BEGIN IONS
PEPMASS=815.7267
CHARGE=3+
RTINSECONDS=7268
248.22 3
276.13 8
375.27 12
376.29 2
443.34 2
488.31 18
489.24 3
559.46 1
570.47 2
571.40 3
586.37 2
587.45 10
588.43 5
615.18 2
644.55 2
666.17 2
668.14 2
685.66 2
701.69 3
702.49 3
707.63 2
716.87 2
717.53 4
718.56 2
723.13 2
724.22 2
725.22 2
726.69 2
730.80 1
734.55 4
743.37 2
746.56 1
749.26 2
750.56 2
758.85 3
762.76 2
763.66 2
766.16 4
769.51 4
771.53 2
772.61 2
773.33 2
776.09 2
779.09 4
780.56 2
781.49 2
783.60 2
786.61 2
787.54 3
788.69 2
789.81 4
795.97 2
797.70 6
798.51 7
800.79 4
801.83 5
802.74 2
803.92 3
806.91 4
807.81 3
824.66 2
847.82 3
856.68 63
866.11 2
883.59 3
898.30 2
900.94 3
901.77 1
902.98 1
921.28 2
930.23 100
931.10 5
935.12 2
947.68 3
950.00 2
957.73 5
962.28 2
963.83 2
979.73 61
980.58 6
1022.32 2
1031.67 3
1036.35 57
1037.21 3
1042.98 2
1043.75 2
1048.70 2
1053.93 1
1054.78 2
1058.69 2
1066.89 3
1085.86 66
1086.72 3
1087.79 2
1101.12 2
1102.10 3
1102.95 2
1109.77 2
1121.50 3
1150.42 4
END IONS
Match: [+57.0215]-FAVLVFPGSNC[+57.0215]DRDM[+15.9949]FNAAIK, 60%; or [+57.0215]-FAVLVFP[+15.9949]GSNC[+57.0215]DRDMFNAAIK, 15%
Fragment annotation (best match):
* 856.68 = y15++
* 930.23 = y16++
* 979.73 = y17++
* 1036.35 = y18++
* 1085.86 = y19++
* 276.13 = b2+
* 375.27 = b3+
* 488.31 = b4+
* 587.45 = b5+
* 734.55 = b6+
* 248.22 = a2+
* 376.29 = b3+ iso1
* 489.24 = b4+ iso1
* 588.43 = b5+ iso1

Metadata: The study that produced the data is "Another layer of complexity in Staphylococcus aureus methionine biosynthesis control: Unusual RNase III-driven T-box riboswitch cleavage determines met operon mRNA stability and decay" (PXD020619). The origin of the sample is Staphylococcus aureus subsp. aureus str. Newman. Sample conditions: strain: Newman; material: cells; medium: chemically defined medium without methionine; treatment: methionine addition after methionine deprivation; dose: 10 mM methionine; time: 60 min after methionine addition; method: Orbitrap Elite, label-free. The proteins had been digested by trypsin. The peptide ions were fragmented by CID. Fragments were measured at unit resolution, so match them within 0.5 m/z.